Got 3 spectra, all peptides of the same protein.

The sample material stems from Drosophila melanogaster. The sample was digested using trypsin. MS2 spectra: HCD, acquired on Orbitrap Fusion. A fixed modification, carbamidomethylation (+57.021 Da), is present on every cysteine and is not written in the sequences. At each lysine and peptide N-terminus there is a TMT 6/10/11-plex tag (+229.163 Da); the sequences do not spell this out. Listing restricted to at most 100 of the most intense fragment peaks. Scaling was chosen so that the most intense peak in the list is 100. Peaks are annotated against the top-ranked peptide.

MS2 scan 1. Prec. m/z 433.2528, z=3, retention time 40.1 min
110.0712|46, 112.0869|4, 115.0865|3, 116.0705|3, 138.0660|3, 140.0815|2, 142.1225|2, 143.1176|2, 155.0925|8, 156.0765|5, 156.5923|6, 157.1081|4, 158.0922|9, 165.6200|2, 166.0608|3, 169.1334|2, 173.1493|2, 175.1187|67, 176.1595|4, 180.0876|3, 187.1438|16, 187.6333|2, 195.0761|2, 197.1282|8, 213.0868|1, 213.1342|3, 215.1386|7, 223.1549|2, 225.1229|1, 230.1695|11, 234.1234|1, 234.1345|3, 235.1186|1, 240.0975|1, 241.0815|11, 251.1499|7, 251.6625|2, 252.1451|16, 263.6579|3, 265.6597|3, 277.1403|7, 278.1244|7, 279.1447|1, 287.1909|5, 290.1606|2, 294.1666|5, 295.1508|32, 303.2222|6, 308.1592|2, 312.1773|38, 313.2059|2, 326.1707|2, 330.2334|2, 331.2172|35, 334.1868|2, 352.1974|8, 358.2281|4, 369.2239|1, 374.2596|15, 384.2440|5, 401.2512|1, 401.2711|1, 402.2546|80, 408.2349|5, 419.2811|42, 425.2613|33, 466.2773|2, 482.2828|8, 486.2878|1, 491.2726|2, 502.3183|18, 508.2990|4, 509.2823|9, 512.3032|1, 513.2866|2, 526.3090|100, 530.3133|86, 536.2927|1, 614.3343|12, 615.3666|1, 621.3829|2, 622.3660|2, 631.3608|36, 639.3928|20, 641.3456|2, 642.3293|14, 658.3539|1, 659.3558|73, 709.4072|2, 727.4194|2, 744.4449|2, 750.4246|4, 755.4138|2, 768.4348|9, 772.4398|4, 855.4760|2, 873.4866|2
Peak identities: 526.3090 [y4] | 530.3133 [b3] | 402.2546 [b2] | 659.3558 [b4] | 175.1187 [y1] | 110.0712 [Imm-H] | 312.1773 [y2] | 631.3608 [a4] | 331.2172 [b1] | 425.2613 [y3] | 295.1508 [y2-NH3] | 639.3928 [y5] | 502.3183 [a3] | 187.1438 [internal IT-CO] | 374.2596 [a2] | 642.3293 [b4-NH3] | 230.1695 [intact tag] | 509.2823 [y4-NH3] | 768.4348 [y6] | 158.0922 [y1-NH3] | 197.1282 [internal IT-H2O] | 352.1974 [internal TIH] | 215.1386 [internal IT] | 251.1499 [internal IH] | 303.2222 [a1] | 156.5923 [y2++] | 384.2440 [b2-H2O] | 294.1666 [y2-H2O] | 408.2349 [y3-NH3] | 112.0869 [Imm-R-NH3] | 772.4398 [b5] | 508.2990 [y4-H2O] | 750.4246 [y6-H2O] | 157.1081 [y1-H2O] | 213.1342 [y3++] | 263.6579 [y4++] | 855.4760 [b6-H2O] | 641.3456 [b4-H2O] | 755.4138 [b5-NH3] | 622.3660 [y5-NH3] | 621.3829 [y5-H2O] | 334.1868 [internal TIH-H2O] | 744.4449 [a5] | 223.1549 [internal IH-CO] | 513.2866 [b3-NH3] | 873.4866 [b6] | 512.3032 [b3-H2O]
Interpretation: TAQEITIHR
Confidence in the match: almost certain

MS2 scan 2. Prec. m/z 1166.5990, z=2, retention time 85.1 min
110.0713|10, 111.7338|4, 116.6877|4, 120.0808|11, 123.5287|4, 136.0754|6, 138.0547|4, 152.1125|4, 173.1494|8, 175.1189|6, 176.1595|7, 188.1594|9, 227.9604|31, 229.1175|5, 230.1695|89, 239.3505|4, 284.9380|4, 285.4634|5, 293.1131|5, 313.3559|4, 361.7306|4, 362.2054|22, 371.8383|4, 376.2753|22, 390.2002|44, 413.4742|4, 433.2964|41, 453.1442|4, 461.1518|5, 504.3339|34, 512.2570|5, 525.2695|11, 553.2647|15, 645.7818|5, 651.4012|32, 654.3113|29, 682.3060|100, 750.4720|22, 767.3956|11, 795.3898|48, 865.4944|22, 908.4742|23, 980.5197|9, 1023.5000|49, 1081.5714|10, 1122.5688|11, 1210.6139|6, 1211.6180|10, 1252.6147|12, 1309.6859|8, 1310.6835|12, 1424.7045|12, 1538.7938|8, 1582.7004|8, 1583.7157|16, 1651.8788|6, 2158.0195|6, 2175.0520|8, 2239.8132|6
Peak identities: 682.3060 [b3] | 230.1695 [intact tag] | 1023.5000 [b6] | 795.3898 [b4] | 390.2002 [b1] | 433.2964 [y2] | 504.3339 [y3] | 651.4012 [y4] | 654.3113 [a3] | 908.4742 [b5] | 750.4720 [y5] | 362.2054 [a1] | 376.2753 [y1] | 865.4944 [y6] | 1583.7157 [b11 isotope] | 553.2647 [b2] | 1424.7045 [y11] | 1310.6835 [y10 isotope] | 767.3956 [a4] | 525.2695 [a2] | 1122.5688 [b7] | 120.0808 [Imm-F] | 1081.5714 [y8] | 980.5197 [y7] | 1582.7004 [b11] | 1309.6859 [y10] | 1210.6139 [y9] | 136.0754 [Imm-Y] | 293.1131 [internal YE] | 461.1518 [internal ETDD] | 229.1175 [internal ID]
Interpretation: CYEIIDVETDDVFAGK
Confidence in the match: highly likely

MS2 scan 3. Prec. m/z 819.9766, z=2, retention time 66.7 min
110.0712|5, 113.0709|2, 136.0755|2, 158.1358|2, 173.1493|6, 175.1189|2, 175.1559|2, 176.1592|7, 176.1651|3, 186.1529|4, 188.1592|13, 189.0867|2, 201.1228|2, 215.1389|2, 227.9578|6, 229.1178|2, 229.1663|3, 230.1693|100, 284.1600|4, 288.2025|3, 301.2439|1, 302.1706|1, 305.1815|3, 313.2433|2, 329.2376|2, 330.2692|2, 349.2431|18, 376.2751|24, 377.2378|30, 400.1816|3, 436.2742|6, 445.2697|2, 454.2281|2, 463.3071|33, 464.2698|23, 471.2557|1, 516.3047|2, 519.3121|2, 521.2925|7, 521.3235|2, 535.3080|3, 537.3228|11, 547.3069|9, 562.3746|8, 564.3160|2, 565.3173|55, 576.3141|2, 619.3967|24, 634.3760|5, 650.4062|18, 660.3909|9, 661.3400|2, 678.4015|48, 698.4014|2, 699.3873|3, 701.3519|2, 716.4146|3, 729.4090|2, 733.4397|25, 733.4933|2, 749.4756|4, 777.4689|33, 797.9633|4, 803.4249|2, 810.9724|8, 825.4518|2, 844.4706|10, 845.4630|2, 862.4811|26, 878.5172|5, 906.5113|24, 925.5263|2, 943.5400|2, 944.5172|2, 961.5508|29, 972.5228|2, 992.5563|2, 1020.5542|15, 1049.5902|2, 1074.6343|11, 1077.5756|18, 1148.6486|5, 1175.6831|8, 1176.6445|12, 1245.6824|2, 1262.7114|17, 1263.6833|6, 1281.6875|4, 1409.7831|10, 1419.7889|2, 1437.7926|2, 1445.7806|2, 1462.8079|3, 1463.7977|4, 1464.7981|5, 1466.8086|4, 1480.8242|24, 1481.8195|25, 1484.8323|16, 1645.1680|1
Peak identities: 230.1693 [intact tag] | 565.3173 [b3] | 678.4015 [b4] | 463.3071 [y2] | 777.4689 [b5] | 377.2378 [b1] | 961.5508 [y7] | 862.4811 [y6] | 733.4397 [y5] | 906.5113 [b6] | 376.2751 [y1] | 619.3967 [y4] | 464.2698 [b2] | 349.2431 [a1] | 1077.5756 [b8] | 650.4062 [a4] | 1262.7114 [y10] | 1020.5542 [b7] | 1176.6445 [b9] | 537.3228 [a3] | 1074.6343 [y8] | 844.4706 [y6-H2O] | 547.3069 [b3-H2O] | 660.3909 [b4-H2O] | 562.3746 [y3] | 1175.6831 [y9] | 810.9724 [parent-H2O++] | 436.2742 [a2] | 1263.6833 [b10] | 878.5172 [a6] | 1148.6486 [a9] | 749.4756 [a5] | 284.1600 [internal STI-H2O] | 716.4146 [y5-NH3] | 400.1816 [internal VENG] | 215.1389 [internal TI] | 944.5172 [y7-NH3] | 943.5400 [y7-H2O] | 845.4630 [y6-NH3] | 229.1178 [internal VE] | 201.1228 [internal VE-CO] | 992.5563 [a7] | 189.0867 [internal ST] | 302.1706 [internal STI]
Interpretation: FSTIVENGVSK
Confidence in the match: almost certain

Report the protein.
Serine/threonine-protein kinase polo (polo, P52304).

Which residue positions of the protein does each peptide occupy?
CYEIIDVETDDVFAGK (39-54), TAQEITIHR (70-78), FSTIVENGVSK (544-554).

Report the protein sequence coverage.
They cover 36 of 576 residues (6%).